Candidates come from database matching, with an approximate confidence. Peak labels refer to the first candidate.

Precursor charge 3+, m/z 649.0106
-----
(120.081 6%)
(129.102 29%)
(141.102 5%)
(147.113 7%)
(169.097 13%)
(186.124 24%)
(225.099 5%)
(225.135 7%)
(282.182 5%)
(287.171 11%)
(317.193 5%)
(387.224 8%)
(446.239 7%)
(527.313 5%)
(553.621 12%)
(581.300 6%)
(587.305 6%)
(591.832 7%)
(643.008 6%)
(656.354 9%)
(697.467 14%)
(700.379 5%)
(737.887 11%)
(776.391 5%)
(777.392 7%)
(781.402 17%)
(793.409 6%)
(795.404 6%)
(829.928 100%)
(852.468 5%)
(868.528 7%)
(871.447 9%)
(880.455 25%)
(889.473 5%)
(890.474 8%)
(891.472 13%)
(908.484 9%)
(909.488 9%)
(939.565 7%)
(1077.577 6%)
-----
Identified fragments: b2-NH3 (169.097), b2 (186.124), internal ALP (282.182), b3 (287.171), y3 (317.193), y10^2+ (527.313), y15^3+ (553.621), y16^3+ (587.305), y11^2+ (591.832), precursor-H2O^3+ (643.008), y12^2+ (656.354), y13^2+ (737.887), y14^2+ (781.402), y15^2+ (829.928), y8-NH3 (852.468), y16-H2O^2+ (871.447), y16^2+ (880.455)
Peptide: GKTPSYEEALPALRDAAR (confidence 99%)
PTMs: none
Formula: C84H137N25O28
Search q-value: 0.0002
Taxon: Akkermansia muciniphila
Measured neutral mass: 1944.010 Da

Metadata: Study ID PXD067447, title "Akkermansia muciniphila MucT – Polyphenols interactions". The specimen is from Akkermansia muciniphila ATCC BAA-835. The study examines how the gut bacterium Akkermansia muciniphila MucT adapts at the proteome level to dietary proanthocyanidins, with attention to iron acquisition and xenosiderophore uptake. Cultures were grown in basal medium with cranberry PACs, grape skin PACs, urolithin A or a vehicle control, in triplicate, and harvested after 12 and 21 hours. Experimental condition: strain: MucT (ATCC BAA-835); material: cells; medium: basal medium; treatment: vehicle control; time: 12 h. The proteins had been digested by trypsin. Which instrument and fragmentation? Orbitrap Exploris 480 and HCD.